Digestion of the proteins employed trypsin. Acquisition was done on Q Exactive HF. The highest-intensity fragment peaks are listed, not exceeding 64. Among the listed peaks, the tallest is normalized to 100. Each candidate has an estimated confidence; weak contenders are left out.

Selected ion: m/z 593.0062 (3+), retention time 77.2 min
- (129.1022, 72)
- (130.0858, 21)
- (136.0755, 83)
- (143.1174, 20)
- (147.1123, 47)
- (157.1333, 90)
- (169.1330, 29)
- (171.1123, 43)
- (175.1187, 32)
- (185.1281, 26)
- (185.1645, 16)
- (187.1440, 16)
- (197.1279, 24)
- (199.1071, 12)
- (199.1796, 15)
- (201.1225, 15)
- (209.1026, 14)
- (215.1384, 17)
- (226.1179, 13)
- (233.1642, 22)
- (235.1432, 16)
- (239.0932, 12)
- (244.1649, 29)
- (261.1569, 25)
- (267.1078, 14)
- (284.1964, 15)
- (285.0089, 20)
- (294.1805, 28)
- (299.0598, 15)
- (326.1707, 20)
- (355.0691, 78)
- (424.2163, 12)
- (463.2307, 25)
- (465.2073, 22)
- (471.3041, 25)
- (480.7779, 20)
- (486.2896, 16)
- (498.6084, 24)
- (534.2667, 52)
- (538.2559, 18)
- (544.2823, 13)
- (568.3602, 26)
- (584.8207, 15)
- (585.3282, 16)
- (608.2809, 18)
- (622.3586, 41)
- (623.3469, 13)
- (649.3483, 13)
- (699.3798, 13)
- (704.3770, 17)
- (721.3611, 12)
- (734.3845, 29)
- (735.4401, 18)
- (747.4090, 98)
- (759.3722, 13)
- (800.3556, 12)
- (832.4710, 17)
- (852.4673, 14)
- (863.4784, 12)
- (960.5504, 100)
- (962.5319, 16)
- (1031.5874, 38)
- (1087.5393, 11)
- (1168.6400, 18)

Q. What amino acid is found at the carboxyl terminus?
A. K (lysine).

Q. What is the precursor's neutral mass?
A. 1775.997 Da; that is (m/z − 1.00728) times 3.

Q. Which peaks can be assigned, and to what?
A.
- 129.1022: y1-H2O
- 130.0858: y1-NH3
- 143.1174: a2
- 147.1123: y1
- 171.1123: b2
- 284.1964: b3
- 294.1805: y2
- 326.1707: internal PVE
- 463.2307: internal PVEH
- 480.7779: y8++
- 498.6084: y13+++
- 534.2667: internal PVEHA
- 584.8207: y10++
- 622.3586: y5
- 649.3483: y11++
- 735.4401: y6
- 747.4090: y13++
- 960.5504: y8
- 1031.5874: y9
- 1168.6400: y10

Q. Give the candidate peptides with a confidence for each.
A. {"LGLPVEHAPQISQLFK": "99%"}